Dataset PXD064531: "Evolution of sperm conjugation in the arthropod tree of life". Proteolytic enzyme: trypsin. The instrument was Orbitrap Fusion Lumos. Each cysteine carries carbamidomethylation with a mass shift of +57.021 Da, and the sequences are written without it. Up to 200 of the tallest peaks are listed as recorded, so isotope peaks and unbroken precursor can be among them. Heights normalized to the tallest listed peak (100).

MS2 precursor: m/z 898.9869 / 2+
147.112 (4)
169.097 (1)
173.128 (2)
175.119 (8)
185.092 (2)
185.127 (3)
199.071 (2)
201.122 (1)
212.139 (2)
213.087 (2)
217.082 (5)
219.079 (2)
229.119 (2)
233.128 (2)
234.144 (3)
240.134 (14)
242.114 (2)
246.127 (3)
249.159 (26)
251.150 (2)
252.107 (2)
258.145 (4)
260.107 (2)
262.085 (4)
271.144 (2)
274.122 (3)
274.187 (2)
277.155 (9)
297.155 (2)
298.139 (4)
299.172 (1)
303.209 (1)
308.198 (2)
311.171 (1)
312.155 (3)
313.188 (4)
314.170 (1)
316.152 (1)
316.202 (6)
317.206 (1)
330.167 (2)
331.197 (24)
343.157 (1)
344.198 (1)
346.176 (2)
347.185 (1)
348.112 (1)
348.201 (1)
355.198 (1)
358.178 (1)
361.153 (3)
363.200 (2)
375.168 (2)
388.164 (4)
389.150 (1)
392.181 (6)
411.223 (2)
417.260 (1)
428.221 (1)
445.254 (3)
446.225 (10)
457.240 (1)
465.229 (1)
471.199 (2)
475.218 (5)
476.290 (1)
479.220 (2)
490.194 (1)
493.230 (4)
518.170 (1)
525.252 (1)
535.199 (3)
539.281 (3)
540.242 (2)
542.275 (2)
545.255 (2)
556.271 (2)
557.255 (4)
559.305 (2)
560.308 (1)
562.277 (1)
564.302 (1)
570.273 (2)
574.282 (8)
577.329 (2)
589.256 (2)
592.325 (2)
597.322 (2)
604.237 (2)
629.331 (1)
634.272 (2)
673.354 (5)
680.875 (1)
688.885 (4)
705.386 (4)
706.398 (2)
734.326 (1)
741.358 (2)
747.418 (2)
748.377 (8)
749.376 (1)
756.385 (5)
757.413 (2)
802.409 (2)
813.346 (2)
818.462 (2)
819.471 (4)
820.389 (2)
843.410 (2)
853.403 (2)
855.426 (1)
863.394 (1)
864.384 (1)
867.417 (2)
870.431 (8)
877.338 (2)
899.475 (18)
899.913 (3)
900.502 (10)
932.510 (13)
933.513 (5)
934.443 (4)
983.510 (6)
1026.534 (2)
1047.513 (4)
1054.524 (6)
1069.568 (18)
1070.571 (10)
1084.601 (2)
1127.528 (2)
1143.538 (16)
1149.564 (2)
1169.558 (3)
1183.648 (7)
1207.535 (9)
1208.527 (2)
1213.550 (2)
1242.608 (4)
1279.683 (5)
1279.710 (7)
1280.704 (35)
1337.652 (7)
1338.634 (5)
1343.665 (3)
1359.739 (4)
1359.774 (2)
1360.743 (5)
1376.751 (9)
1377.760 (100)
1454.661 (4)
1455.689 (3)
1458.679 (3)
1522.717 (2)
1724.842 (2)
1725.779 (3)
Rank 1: GSLYPPLHNIQTISTR (99%)
Mass error: +0.6 ppm; Cleavages seen: 11 of 15; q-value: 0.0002; Precursor neutral mass: 1795.959 Da; Residues whose order the peaks leave open: G1-L3, P6-L7, S14-T15
Peak identities: y9 (1069.568), b3-18 (240.134), y8 (932.510), y9 M+1 (1070.571), y12 (1376.751), y1 (175.119), y11 (1279.710), y12-17 M+1 (1360.743), y8 M+1 (933.513), y12-17 (1359.739), y12^2 (688.885), y6 (705.386), b3 (258.145), y7 (818.462), y3-17 (346.176), y5 (577.329), y3 (363.200), y4 (476.290)
Likely co-fragmented peptide: YLDTVCLNM(ox)VQDPSK [z=2] - y1 (147.112), y2 (234.144), b2 (277.155), y3 (331.197), b3 (392.181), y4 (446.225), b4 (493.230), y5 (574.282), y6 (673.354), y7 (820.389), y9 (1047.513), y10 (1207.535)